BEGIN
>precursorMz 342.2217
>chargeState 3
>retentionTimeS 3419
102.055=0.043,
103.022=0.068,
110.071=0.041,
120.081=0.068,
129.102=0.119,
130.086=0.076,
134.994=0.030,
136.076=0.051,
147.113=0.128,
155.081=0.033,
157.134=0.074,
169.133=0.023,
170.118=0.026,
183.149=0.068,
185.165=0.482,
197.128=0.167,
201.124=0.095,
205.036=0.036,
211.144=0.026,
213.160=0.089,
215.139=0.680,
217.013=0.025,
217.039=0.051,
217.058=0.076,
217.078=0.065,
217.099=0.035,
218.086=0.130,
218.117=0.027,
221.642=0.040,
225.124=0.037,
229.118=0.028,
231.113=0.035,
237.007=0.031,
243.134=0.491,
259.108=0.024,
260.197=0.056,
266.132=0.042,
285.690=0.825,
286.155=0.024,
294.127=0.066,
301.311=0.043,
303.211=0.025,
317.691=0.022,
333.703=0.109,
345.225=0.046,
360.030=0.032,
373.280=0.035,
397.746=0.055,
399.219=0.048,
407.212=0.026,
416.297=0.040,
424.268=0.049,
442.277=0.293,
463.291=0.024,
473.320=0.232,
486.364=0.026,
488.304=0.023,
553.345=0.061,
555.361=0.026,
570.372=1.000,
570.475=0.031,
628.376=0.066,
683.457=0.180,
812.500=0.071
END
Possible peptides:
  VIELPGIRK: 99%
Chemical formula: C47H85N13O12
Precursor error: -0.8 ppm
Intensity explained: 68%
Backbone bonds with an ion: 8 of 8
From protein: Ubiquitin carboxyl-terminal hydrolase 11 (Usp11, Q99K46)
Taxon: Mus musculus
Order not fixed by the main ion series: none
Peak annotations:
570.372	y5
285.690	y5++
215.139	int(IE-CO)
243.134	int(IE)
185.165	a2
473.320	y4
683.457	y6
147.113	y1
129.102	y1-H2O
213.160	b2
130.086	y1-NH3
812.500	y7
183.149	int(LP-CO)
553.345	y5-NH3
397.746	y7-H2O++
424.268	int(PGIR)
102.055	imm. E
416.297	y3
225.124	int(IE-H2O)
155.081	int(PG)
211.144	int(LP)
303.211	y2
463.291	y8++

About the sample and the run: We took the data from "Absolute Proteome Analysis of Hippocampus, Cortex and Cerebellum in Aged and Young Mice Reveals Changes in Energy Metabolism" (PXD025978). The sample was obtained from Mus musculus. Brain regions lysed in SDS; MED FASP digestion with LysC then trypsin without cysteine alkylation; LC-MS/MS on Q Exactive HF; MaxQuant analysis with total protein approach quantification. Digestion: trypsin. The mass spectrometer used was Q Exactive HF, with HCD as the fragmentation method.